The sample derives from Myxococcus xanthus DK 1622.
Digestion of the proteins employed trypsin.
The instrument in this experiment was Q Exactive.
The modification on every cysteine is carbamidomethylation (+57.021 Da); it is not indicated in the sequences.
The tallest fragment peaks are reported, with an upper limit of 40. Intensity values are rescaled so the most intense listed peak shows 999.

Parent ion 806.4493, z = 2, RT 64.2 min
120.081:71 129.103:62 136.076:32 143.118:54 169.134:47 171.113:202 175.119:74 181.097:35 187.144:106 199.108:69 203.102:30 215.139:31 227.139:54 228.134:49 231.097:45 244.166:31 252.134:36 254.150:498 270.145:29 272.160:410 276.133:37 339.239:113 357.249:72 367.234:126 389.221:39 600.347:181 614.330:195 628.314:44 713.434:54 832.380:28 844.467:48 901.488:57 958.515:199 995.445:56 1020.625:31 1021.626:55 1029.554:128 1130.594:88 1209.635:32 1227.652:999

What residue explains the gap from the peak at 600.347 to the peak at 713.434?
Observed 113.087, residue mass 113.084, matched to leucine or isoleucine (L/I).

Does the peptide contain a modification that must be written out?
No, none to report.

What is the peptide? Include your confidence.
{"VATIPTAGGMLPTQVR": "99%"}

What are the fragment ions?
175.119 is y1; 600.347 is y5; 713.434 is y6; 844.467 is y7; 901.488 is y8; 958.515 is y9; 1029.554 is y10; 1130.594 is y11; 1227.652 is y12; 614.330 is y12(2+); 171.113 is b2; 272.160 is b3; 1209.635 is y12-H2O; 254.150 is b3-H2O; 367.234 is b4-H2O; 143.118 is a2; 244.166 is a3; 181.097 is int. PT-H2O; 187.144 is int. TI-CO; 199.108 is int. PT; 215.139 is int. TI; 228.134 is int. QV; 252.134 is int. PTA-H2O; 270.145 is int. PTA

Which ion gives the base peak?
The annotation at m/z 1227.652 is y12, which stands for the last 12 residues (PTAGGMLPTQVR), charge 1+.